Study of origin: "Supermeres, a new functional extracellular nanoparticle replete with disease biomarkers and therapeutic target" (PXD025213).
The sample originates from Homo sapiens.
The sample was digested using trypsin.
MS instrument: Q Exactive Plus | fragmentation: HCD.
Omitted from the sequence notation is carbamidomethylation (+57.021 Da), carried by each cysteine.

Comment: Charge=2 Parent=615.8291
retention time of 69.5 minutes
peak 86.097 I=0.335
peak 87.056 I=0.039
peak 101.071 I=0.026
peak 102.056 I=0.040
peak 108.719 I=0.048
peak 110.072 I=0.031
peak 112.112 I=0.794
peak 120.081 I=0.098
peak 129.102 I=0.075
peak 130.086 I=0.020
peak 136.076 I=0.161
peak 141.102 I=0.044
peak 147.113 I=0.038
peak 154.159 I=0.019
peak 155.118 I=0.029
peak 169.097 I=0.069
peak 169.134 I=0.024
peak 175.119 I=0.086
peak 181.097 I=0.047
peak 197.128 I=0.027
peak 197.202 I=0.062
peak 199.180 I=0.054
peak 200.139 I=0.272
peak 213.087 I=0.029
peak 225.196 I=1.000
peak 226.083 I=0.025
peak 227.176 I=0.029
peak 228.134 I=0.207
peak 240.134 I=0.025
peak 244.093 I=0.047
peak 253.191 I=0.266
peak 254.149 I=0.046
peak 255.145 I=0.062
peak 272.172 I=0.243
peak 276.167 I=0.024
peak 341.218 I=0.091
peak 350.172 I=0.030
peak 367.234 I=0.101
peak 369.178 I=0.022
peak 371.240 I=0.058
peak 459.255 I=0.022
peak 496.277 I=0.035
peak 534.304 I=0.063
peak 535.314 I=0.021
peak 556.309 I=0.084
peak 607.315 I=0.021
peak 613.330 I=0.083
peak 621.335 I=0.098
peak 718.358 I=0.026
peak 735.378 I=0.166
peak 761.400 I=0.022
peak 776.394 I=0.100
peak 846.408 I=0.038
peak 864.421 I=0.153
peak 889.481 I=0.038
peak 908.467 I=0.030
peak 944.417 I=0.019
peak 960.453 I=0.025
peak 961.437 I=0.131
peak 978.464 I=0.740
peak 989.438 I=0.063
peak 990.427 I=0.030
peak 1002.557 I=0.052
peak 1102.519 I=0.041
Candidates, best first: {"[+26.0157]-LLNENSYVPR": "more likely than not, 80%"}
Precursor neutral mass: 1229.644 Da
Identified fragments:
175.119: y1
272.172: y2
371.240: y3
534.304: y4
621.335: y5
735.378: y6
864.421: y7
978.464: y8
253.191: b2
367.234: b3
496.277: b4
255.145: y2-NH3
718.358: y6-NH3
846.408: y7-H2O
960.453: y8-H2O
961.437: y8-NH3
112.112: a1
225.196: a2
607.315: prec-NH3 2+
169.134: internal VP-CO
197.128: internal VP
200.139: internal LN-CO
226.083: internal NE-H2O
228.134: internal LN
244.093: internal NE
350.172: internal SYV
86.097: imm(L/I)
87.056: imm(N)
102.056: imm(E)
136.076: imm(Y)